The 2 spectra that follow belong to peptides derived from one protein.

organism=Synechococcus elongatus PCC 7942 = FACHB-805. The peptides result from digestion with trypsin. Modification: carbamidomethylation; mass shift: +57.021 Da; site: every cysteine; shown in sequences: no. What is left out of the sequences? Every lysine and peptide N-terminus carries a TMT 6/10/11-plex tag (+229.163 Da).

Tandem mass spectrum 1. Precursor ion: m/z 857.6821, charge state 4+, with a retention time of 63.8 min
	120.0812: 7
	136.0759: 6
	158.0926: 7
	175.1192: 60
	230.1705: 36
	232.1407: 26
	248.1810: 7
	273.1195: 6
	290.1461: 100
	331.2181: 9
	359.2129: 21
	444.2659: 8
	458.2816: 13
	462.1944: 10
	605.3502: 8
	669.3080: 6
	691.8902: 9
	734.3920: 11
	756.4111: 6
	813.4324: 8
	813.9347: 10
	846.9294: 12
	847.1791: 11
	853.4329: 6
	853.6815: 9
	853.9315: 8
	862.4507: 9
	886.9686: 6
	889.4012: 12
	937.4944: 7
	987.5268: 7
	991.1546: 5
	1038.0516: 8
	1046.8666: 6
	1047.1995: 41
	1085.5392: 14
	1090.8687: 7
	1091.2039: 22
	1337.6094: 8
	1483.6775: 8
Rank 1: EVFEQYKENFTVTPPRDALNEGDDR, 0.99
Peak annotations: y1 (175.1192), y2 (290.1461), y4 (462.1944), y8 (889.4012), b1 (359.2129), b2 (458.2816), b3 (605.3502), b4 (734.3920), b5 (862.4507), b7 2+ (691.8902), b8 2+ (756.4111), b9 2+ (813.4324), b10 2+ (886.9686), b11 2+ (937.4944), b23 3+ (1046.8666), y1-NH3 (158.0926), y2-NH3 (273.1195), y12-NH3 (1337.6094), y12-NH3 2+ (669.3080), a1 (331.2181), parent-NH3 4+ (853.4329), imm(F) (120.0812), imm(Y) (136.0759), cleaved tag (230.1705), b9 2+ M+1 (813.9347), parent-NH3 4+ M+1 (853.6815), parent-NH3 4+ M+2 (853.9315)

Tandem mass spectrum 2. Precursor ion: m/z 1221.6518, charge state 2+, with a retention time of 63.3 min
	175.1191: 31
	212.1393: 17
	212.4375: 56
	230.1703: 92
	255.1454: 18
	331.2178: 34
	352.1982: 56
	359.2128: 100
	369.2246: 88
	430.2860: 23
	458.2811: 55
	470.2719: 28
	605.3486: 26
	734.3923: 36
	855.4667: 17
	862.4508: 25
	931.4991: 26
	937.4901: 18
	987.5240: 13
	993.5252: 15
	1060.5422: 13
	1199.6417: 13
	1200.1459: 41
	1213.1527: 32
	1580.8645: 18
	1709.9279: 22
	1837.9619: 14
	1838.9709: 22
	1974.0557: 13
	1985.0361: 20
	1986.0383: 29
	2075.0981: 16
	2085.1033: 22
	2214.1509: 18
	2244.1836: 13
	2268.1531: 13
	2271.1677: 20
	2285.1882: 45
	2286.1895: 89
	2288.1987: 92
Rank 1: EVFEQYKENFTVTPPR, 0.99
Peak annotations: y1 (175.1191), y3 (369.2246), y4 (470.2719), y8 (931.4991), y9 (1060.5422), y11 (1580.8645), y13 (1837.9619), y14 (1985.0361), b1 (359.2128), b2 (458.2811), b3 (605.3486), b4 (734.3923), b5 (862.4508), b11 2+ (937.4901), y2-NH3 (255.1454), y3-NH3 (352.1982), a1 (331.2178), a2 (430.2860), parent-NH3 2+ (1213.1527), cleaved tag (230.1703), y13 M+1 (1838.9709), y14 M+1 (1986.0383)

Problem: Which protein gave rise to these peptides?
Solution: Photosystem II extrinsic protein U (psbU, Q31M07).

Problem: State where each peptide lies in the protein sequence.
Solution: EVFEQYKENFTVTPPR (105-120), EVFEQYKENFTVTPPRDALNEGDDR (105-129).

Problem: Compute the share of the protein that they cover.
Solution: 25/136 residues (18%).